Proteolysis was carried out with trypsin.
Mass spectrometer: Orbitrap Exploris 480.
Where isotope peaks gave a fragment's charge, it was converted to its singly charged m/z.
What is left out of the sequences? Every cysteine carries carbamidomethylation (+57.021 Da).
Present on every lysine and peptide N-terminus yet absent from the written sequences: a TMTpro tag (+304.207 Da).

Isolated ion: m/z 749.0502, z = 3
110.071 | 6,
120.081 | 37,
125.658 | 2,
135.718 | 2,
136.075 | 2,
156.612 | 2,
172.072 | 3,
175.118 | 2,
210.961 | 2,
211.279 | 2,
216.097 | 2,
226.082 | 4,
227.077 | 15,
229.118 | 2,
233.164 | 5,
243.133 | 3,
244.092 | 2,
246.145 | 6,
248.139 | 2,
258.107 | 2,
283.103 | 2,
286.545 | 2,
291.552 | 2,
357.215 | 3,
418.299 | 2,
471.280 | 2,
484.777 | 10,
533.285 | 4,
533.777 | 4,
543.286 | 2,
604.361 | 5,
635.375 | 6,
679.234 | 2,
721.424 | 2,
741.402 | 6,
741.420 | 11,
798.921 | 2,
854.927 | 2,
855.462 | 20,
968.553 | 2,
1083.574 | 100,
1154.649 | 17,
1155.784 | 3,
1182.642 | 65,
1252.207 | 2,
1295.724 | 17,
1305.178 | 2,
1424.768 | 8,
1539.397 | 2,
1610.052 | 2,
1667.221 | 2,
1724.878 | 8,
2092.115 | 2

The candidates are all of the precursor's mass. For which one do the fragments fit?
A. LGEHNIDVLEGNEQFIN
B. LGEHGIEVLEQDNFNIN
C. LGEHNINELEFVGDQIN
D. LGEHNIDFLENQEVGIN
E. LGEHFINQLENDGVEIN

Choose A, LGEHNIDVLEGNEQFIN. Matched fragment ions of the b and y series: 13 for A, 4 for B, 7 for C, 8 for D and 4 for E.

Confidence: 0.99
Fragment matches:
mz,ion
1083.574,b7+
1182.642,b8+
120.081,imm(F)
855.462,b5+
1295.724,b9+
1154.649,a8+
741.420,b4+
484.777,b6++
1724.878,b13+
1424.768,b10+
246.145,y2+
741.402,b11++
110.071,imm(H)
604.361,b3+
533.285,b7-H2O++
226.082,internal NE-H2O
533.777,b7-NH3++
243.133,internal LE
172.072,internal GN
418.299,b1+
258.107,internal EQ
244.092,internal NE
216.097,internal NE-CO
968.553,b6+
229.118,y2-NH3+